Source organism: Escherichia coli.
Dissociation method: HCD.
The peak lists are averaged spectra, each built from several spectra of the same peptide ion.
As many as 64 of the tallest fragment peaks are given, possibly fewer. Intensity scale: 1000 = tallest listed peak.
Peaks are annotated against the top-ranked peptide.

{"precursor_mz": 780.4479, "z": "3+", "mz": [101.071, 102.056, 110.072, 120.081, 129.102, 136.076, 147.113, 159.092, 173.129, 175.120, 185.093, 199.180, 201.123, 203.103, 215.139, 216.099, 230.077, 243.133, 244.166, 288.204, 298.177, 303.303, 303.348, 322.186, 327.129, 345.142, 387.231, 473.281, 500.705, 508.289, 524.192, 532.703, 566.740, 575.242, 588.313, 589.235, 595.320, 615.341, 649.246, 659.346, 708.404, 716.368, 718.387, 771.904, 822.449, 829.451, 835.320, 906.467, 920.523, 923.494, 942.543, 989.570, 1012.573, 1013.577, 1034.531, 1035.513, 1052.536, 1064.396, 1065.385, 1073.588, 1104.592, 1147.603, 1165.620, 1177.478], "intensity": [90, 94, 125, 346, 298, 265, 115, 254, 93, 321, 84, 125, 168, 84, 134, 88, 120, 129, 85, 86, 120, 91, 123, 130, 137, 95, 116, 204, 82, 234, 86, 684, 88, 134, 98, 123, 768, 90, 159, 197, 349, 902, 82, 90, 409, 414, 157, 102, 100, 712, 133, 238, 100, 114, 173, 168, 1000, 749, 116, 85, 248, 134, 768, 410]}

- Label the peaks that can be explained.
  175.120,y1
288.204,y2
473.281,y4
588.313,y5
659.346,y6
716.368,y7
829.451,y8
942.543,y9
1013.577,y10
920.523,y19^2+
1012.573,y21^2+
203.103,b2
387.231,b4
615.341,b6
185.093,b2-H2O
298.177,b3-H2O
216.099,int GGT
101.071,imm Q

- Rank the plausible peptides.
  TTLAIDIGGTKLAAALIGADGQIR (prob. 0.99)

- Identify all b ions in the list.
  b2, b4 and b6.